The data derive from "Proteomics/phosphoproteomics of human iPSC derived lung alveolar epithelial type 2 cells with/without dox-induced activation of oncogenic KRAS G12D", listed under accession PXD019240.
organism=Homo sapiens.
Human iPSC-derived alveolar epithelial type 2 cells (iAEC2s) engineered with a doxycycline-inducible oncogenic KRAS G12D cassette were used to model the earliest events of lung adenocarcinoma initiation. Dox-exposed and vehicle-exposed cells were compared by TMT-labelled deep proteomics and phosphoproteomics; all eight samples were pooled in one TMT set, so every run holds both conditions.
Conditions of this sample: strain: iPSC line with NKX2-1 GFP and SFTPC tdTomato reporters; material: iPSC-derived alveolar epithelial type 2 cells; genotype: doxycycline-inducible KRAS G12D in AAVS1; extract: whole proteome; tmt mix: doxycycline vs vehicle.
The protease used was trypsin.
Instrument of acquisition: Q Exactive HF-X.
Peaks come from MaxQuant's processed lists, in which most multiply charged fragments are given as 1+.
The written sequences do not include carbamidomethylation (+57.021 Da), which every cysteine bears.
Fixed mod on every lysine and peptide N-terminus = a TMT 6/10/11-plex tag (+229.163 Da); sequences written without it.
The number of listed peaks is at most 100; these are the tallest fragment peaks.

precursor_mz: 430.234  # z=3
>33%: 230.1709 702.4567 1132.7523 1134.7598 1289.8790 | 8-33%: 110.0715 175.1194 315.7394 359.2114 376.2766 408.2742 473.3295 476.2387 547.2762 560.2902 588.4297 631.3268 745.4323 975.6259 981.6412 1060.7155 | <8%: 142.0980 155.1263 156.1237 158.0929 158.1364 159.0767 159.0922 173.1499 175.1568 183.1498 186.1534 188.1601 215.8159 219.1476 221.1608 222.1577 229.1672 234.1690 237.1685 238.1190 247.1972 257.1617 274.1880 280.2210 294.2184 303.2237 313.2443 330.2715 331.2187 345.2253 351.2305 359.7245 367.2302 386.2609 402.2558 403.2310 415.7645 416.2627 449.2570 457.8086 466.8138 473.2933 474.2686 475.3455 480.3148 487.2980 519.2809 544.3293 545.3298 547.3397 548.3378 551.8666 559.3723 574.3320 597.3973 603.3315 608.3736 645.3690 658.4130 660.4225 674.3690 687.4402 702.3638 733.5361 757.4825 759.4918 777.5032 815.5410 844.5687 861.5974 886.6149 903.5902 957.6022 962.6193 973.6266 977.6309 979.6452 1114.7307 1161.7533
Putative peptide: MDAPASAAAVR
Match confidence: 0.90
Elemental formula: C51[13C]4H94N15[15N]O17S
Share of listed intensity explained: 15%
Cleavages seen: 9 of 10
From protein: Aflatoxin B1 aldehyde reductase member 2 (AKR7A2, O43488)
Order taken from the database: M1-D2
Peak annotations: 158.0929 (y1-NH3), 175.1194 (y1), 230.1709 (tag ion), 257.1617 (y2-NH3), 274.1880 (y2), 345.2253 (y3), 416.2627 (y4), 476.2387 (b2), 487.2980 (y5), 519.2809 (a3), 547.2762 (b3), 574.3320 (y6), 645.3690 (y7)